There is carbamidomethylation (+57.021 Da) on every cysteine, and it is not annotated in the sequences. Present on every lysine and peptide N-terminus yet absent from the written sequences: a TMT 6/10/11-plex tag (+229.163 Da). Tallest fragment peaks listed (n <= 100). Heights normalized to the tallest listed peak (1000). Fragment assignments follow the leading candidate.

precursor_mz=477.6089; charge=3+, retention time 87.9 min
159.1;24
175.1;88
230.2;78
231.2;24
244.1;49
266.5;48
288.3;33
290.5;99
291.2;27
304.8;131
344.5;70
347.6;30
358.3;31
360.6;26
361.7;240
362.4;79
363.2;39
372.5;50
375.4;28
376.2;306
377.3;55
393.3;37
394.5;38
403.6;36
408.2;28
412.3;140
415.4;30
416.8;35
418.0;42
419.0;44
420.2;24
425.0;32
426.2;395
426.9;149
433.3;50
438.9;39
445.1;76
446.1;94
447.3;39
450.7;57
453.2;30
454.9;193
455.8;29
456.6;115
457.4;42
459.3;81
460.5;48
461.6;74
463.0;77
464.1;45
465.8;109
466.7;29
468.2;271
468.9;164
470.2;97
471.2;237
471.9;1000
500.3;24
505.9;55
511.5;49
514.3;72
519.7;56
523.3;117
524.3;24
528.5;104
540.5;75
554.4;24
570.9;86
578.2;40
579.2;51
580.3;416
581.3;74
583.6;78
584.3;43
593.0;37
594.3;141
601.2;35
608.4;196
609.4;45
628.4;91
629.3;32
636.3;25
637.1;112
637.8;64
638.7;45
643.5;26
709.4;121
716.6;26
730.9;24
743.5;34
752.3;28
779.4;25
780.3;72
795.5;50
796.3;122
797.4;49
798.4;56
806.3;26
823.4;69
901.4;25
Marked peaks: 304.8 -> b3 2+, 361.7 -> b4 2+, 376.2 -> y1, 377.3 -> y1 13C, 412.3 -> y5 2+, 426.2 -> b5 2+, 453.2 -> b2-H2O, 454.9 -> b6 2+, 471.2 -> b2, 523.3 -> y2, 524.3 -> y2 13C, 528.5 -> b7 2+ or y7-H2O 2+, 580.3 -> y3, 581.3 -> y3 13C, 608.4 -> b3, 609.4 -> b3 13C, 709.4 -> y4, 823.4 -> y5
Shortlist:
1) QLHNEGFK	0.99
Calculated mass: 1429.8083 Da; Error: -2.4 ppm; Share of listed intensity explained: 34%; Source protein: Carbamoyl-phosphate synthase [ammonia], mitochondrial (Cps1, P07756); Organism: Rattus norvegicus; Specificity: one end was not made by the enzyme; Residues whose order the peaks leave open: Q1-L2

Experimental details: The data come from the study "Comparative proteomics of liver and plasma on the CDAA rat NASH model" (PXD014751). Species of origin: Rattus norvegicus. Sample details: strain: Han Wistar (RjHan:WI); time: 12 weeks on diet; diet: CDAA and CSAA animals mixed in one TMT plex. Digestion protease: trypsin. Instrument: Orbitrap Fusion Lumos; fragmentation: CID. Fragment m/z values are accurate only to about 0.5.